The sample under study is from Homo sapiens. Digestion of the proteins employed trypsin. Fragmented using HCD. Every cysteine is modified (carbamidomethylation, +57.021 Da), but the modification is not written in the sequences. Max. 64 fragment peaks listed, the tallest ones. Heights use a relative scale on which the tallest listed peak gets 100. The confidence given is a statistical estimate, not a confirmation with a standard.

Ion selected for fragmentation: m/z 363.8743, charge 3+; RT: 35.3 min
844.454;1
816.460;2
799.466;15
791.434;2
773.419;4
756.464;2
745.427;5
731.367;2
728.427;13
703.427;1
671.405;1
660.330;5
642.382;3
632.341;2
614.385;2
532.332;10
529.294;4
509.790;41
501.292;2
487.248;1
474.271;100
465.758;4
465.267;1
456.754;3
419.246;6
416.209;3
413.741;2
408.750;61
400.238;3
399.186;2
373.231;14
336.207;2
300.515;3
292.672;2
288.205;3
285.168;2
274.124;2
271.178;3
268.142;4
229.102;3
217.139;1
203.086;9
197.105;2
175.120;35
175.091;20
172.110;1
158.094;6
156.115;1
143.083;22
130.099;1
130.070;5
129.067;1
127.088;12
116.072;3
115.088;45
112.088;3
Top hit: AAMAGRLMIR, confident, 99%
Bond coverage: 8 of 9
Protein match: L-aminoadipate-semialdehyde dehydrogenase-phosphopantetheinyl transferase (AASDHPPT, Q9NRN7)
Species: Homo sapiens
Stretches of unproven order: G5-R6
Assigned peaks:
175.120 y1
288.205 y2
419.246 y3
532.332 y4
373.231 y6^2
408.750 y7^2
474.271 y8^2
509.790 y9^2
143.083 b2
274.124 b3
158.094 y1-NH3
271.178 y2-NH3
671.405 y5-NH3
336.207 y5-NH3^2
728.427 y6-NH3
799.466 y7-NH3
400.238 y7-NH3^2
465.758 y8-NH3^2
115.088 a2
129.067 internal-AG
175.091 internal-AM-CO
203.086 internal-AM
285.168 internal-AGR
416.209 internal-MAGR
112.088 Imm-R-NH3